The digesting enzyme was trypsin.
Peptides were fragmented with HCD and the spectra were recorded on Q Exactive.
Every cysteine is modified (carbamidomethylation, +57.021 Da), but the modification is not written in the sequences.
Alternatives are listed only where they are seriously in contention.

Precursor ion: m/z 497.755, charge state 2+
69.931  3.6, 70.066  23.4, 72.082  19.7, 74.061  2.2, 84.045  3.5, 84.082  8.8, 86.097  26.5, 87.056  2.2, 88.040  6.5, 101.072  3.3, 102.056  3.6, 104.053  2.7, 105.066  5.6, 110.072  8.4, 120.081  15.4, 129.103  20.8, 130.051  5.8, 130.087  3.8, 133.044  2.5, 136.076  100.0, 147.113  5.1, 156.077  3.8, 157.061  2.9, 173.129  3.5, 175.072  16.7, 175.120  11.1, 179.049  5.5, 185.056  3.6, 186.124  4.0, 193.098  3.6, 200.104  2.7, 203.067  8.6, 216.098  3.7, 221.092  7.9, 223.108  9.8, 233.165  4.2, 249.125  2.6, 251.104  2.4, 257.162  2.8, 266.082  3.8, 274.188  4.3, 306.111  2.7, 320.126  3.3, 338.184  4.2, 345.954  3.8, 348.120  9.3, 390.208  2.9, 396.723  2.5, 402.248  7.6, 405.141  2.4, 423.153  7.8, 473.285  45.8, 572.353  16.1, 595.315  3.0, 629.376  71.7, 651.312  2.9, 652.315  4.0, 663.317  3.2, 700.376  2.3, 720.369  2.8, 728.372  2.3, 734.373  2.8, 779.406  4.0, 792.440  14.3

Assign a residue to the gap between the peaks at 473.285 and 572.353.
The step is 99.068; valine (V) has residue mass 99.068 and matches it.

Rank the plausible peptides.
DSYGVAQVR
Probability: 0.99

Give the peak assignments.
136.076,imm Y
629.376,y6
473.285,y4
72.082,imm V
175.072,a2
572.353,y5
792.440,y7
175.120,y1
223.108,int. SY-CO
348.120,b3-H2O
203.067,b2
221.092,int. YG
423.153,b4
402.248,y3
88.040,a1
274.188,y2
185.056,b2-H2O
193.098,int. YG-CO
84.045,imm Q-NH3
101.072,imm Q
257.162,y2-NH3
200.104,int. AQ
396.723,y7++
251.104,int. SY
405.141,b4-H2O

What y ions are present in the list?
y1, y2, y3, y4, y5, y6 and y7.

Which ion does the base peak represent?
Identity of m/z 136.076: imm Y - the immonium ion of tyrosine.

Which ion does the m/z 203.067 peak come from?
Ion b2 is the peak at m/z 203.067: the first 2 residues (DS), charge 1+.

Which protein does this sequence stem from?
Small ribosomal subunit protein uS15 (NEMVEDRAFT_v1g235818, A7SQP1), residues 56 to 64.